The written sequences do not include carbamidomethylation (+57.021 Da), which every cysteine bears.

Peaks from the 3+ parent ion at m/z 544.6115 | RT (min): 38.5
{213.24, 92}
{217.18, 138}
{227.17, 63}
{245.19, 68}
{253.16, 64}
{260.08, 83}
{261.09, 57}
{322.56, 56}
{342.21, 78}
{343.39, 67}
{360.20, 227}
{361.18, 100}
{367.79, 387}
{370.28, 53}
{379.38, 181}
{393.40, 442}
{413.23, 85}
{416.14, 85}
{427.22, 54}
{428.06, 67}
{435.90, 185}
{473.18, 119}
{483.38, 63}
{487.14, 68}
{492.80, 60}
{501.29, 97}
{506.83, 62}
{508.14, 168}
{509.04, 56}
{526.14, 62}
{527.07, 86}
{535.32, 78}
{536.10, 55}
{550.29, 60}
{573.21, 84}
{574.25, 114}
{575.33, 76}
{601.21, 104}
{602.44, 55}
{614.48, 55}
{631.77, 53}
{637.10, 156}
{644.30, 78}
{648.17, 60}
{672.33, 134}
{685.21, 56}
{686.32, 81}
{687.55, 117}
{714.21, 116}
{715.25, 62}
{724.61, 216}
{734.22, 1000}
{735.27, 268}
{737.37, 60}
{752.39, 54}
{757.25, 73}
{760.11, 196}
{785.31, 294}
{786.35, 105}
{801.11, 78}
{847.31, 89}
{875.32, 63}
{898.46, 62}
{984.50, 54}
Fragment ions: 508.14 [y4], 637.10 [y5], 734.22 [y6], 367.79 [y6 2+], 847.31 [y7], 984.50 [y8], 492.80 [y8 2+], 550.29 [y9 2+], 631.77 [y10 2+], 724.61 [y12 2+], 760.11 [y13 2+], 370.28 [b4], 648.17 [b6], 785.31 [b7], 393.40 [b7 2+], 898.46 [b8], 509.04 [y4 isotope], 735.27 [y6 isotope], 786.35 [b7 isotope]
Top hit: LAGKYDHLPEDAFR, very strong
Modifications: none; Precursor mass error: +1.4 ppm; Explained intensity: 49%; Bond coverage: 9 of 13; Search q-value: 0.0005; From protein: ATP synthase subunit beta (atpD, P37809); Protein's organism: Bacillus subtilis; Neutral mass: 1630.813 Da; Order not fixed by the main ion series: G3-K4, D11-R14

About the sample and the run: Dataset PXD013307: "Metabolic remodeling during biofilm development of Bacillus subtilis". The sample under study is from Bacillus subtilis subsp. subtilis NCIB 3610 = ATCC 6051 = DSM 10. The sample: strain: NCIB 3610; material: pellicle biofilm cells; time: 32 h. Proteolytic enzyme: trypsin. The fragments were produced by HCD. Fragments were measured at unit resolution, so match them within 0.5 m/z.